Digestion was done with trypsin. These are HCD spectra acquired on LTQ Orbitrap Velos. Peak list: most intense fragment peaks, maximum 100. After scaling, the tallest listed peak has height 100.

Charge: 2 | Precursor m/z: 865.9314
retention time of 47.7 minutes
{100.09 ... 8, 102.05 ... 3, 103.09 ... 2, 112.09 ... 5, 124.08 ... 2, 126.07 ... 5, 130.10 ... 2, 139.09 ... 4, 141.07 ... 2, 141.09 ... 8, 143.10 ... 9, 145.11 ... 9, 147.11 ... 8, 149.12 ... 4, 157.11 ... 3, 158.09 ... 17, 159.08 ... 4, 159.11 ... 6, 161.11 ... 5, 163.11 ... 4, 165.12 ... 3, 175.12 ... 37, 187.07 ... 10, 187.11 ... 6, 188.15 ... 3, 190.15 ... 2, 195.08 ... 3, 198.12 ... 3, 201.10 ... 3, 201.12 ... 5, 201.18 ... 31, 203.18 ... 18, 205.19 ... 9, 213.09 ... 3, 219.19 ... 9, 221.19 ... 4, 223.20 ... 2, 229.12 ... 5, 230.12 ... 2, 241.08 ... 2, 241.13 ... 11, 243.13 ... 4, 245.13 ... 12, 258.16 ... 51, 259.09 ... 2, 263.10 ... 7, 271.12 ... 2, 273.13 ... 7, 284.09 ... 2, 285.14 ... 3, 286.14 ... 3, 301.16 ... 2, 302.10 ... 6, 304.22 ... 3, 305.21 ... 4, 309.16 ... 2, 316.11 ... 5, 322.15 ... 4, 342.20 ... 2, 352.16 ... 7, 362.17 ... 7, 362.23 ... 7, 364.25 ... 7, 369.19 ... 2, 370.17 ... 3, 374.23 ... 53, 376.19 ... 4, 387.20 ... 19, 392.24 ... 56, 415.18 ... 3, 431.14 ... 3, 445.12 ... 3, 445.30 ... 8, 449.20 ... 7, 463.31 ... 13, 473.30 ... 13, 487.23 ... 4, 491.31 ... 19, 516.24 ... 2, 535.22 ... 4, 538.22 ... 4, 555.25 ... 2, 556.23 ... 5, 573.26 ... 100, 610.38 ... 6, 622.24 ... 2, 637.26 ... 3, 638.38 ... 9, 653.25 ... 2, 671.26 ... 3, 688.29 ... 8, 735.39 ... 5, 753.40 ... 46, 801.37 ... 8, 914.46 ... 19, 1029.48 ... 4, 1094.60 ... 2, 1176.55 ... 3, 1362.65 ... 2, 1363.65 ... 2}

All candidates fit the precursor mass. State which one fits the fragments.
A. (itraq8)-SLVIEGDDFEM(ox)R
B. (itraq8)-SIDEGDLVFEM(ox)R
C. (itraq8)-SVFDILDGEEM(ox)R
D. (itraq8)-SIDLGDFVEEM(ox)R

C fits best.

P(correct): 99%
Peak identities:
175.12	y1
322.15	y2
637.26	y5
392.24	b1
491.31	b2
638.38	b3
753.40	b4
1094.60	b7
157.11	y1-18
158.09	y1-17
258.16	y2-64
387.20	y3-64
516.24	y4-64
573.26	y5-64
688.29	y6-64
801.37	y7-64
914.46	y8-64
1029.48	y9-64
1176.55	y10-64
473.30	b2-18
735.39	b4-18
364.25	a1
463.31	a2
610.38	a3
284.09	int. DGE-18
286.14	int. LDG
302.10	int. DGE
316.11	int. GEE
342.20	int. DIL
362.17	int. VFD
376.19	int. FDI
415.18	int. LDGE
431.14	int. DGEE
102.05	imm(E)
112.09	imm(R-17)
305.21	intact tag